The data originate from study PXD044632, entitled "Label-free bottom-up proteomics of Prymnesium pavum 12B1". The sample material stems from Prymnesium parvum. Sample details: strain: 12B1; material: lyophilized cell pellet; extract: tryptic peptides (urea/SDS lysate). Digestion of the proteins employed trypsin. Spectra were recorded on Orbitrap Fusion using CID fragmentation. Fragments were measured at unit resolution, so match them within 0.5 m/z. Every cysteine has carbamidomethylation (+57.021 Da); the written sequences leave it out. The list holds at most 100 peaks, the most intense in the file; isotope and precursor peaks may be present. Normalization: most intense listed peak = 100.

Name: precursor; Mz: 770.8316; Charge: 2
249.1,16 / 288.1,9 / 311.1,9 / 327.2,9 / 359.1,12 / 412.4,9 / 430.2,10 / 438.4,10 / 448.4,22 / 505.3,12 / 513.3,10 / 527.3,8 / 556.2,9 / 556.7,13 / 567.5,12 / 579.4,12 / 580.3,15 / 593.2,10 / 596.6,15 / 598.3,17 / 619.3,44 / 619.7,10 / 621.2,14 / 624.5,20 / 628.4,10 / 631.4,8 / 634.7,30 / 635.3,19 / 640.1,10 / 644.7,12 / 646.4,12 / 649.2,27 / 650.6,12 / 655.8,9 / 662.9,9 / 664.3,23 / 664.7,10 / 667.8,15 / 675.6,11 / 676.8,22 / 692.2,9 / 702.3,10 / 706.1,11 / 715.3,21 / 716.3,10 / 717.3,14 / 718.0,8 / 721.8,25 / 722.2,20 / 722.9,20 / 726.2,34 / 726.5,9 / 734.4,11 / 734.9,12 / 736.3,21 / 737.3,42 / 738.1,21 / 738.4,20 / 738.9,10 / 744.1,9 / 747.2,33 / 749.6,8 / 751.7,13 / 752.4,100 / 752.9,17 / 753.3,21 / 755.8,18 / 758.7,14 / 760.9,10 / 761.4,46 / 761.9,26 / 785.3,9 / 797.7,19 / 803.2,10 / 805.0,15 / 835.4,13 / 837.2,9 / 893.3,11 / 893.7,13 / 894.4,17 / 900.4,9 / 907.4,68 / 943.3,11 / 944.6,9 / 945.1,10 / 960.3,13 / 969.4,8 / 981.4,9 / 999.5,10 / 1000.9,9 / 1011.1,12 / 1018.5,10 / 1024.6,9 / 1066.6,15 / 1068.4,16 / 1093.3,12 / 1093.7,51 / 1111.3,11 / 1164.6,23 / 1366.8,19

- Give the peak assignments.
  288.1 y2, 619.3 y5, 747.2 y6, 907.4 y7, 1093.7 y8, 1164.6 y9, 430.2 b5-H2O or y3-H2O, 448.4 b5 or y3, 761.4 parent-H2O^2

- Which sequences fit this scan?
  TSSTAWCQGNCLR
Reliability: 0.99

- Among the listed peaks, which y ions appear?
  y2, y5, y6, y7, y8 and y9.

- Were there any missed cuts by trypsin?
  No missed cleavages.